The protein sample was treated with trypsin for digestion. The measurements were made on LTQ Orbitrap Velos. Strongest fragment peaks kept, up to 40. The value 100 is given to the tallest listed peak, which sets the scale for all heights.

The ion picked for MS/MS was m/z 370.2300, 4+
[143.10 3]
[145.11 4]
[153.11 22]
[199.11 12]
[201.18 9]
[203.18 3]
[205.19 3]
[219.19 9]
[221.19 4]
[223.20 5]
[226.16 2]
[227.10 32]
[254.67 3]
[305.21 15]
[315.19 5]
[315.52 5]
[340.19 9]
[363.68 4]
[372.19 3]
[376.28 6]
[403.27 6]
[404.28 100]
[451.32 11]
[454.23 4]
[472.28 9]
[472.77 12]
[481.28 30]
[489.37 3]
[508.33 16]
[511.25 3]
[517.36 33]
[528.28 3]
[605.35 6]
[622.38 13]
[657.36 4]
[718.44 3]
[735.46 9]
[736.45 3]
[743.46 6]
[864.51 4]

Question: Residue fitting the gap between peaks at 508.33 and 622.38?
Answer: Gap of 114.05 observed, consistent with residue mass 114.04 for asparagine (N).

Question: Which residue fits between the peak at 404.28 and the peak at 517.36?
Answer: Gap 113.08: leucine or isoleucine (L/I), residue mass 113.08.

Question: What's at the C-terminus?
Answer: Lysine, i.e. K.

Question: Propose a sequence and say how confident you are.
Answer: [+304.2054]-VIPELNGK[+304.2054] [90%]

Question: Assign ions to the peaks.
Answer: 451.32 y1+, 226.16 y1++, 508.33 y2+, 254.67 y2++, 622.38 y3+, 735.46 y4+, 864.51 y5+, 481.28 y6++, 404.28 b1+, 517.36 b2+, 743.46 b4+, 605.35 y3-NH3+, 718.44 y4-NH3+, 472.28 y6-H2O++, 472.77 y6-NH3++, 376.28 a1+, 489.37 a2+, 199.11 internal PE-CO, 227.10 internal PE, 340.19 internal IPE, 454.23 internal PELN, 511.25 internal PELNG, 305.21 whole tag

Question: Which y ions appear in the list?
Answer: y1, y2, y3, y4, y5 and y6.

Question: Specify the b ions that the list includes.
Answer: b1, b2 and b4.

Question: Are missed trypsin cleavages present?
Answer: Missed sites: 0.